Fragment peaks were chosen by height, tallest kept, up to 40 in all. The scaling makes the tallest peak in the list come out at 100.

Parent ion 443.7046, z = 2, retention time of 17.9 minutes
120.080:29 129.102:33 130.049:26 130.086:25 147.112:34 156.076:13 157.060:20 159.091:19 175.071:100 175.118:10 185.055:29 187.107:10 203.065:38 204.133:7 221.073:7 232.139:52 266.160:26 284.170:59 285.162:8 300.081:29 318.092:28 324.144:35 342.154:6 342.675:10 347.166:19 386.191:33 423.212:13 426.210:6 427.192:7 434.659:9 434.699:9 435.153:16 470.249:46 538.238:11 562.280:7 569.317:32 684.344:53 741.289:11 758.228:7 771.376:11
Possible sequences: {"DSDVWHK": 0.99}
Modified residues: none; Molecular formula: C39H55N11O13; Calculated mass: 885.3981 Da; Precursor error: -3.9 ppm; Matched intensity: 72%; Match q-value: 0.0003; From protein: Titin (Ttn, A2ASS6); Taxon: Mus musculus; Observed mass: 885.395 Da
Interpreted peaks:
129.102: y1-H2O
130.086: y1-NH3
147.112: y1
159.091: imm. W
175.071: a2
185.055: b2-H2O
203.065: b2
266.160: y2-H2O
284.170: y2
285.162: y4^2+
300.081: b3-H2O
318.092: b3
324.144: WH internal
342.675: y5^2+
386.191: y6^2+
423.212: VWH internal
434.699: precursor-H2O^2+
470.249: y3
538.238: DVWH internal
569.317: y4
684.344: y5
771.376: y6

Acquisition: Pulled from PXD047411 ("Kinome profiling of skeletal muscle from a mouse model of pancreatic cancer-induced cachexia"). The sample material stems from Mus musculus. Experimental condition: strain: C57BL/6J; material: quadriceps muscle; extract: multiplexed kinase inhibitor bead enrichment. The sample was digested using trypsin. Mass spectrometer: Q Exactive HF. Fragmentation method: HCD.